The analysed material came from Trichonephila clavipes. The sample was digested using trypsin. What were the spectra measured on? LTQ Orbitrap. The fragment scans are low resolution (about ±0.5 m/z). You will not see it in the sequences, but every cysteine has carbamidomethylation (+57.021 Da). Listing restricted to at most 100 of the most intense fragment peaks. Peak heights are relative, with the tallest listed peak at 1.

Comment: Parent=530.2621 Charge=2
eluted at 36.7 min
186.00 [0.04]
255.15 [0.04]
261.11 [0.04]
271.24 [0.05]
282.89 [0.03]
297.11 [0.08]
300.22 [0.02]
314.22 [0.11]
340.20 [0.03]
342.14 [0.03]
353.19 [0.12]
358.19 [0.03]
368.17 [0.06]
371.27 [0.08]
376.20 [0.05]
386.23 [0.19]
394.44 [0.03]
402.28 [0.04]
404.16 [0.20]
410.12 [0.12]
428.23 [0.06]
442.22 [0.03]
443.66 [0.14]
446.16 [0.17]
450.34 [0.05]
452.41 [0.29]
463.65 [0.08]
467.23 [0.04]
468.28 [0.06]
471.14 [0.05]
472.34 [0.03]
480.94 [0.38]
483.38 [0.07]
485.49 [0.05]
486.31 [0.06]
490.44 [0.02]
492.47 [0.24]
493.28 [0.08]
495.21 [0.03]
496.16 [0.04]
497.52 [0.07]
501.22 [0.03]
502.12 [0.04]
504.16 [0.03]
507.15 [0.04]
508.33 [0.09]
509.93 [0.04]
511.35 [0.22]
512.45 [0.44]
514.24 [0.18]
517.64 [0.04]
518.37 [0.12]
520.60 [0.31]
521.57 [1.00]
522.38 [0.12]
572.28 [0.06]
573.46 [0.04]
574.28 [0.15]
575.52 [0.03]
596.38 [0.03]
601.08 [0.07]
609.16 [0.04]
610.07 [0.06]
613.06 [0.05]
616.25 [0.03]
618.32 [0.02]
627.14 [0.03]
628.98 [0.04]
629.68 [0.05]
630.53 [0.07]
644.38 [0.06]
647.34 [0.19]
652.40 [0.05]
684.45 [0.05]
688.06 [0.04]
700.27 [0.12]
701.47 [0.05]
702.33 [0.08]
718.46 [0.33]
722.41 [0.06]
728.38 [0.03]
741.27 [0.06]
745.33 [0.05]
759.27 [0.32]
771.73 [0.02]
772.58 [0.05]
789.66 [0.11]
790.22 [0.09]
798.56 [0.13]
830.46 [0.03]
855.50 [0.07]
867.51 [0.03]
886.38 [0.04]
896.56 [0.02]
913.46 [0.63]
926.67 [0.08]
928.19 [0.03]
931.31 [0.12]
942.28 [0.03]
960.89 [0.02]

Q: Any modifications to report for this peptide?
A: The answer is no.

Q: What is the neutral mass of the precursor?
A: The expression (m/z − 1.00728) × 2 evaluates to 1058.510 Da.

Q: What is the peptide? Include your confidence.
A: VGNAADRNDK
ID confidence: high

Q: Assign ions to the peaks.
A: 271.24 [b3], 314.22 [a4], 342.14 [b4], 358.19 [y3-H2O], 376.20 [y3], 452.41 [y8^2+], 480.94 [y9^2+], 511.35 [b6-NH3], 514.24 [y4-H2O], 521.57 [prec-H2O^2+], 647.34 [y5], 684.45 [b7], 718.46 [y6], 789.66 [y7], 798.56 [b8], 913.46 [b9]

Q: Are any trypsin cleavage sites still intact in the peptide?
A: The peptide has 1, after R7.

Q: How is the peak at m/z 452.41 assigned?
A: The peak at m/z 452.41 comes from y8^2+, that is, the last 8 residues (NAADRNDK), charge 2+.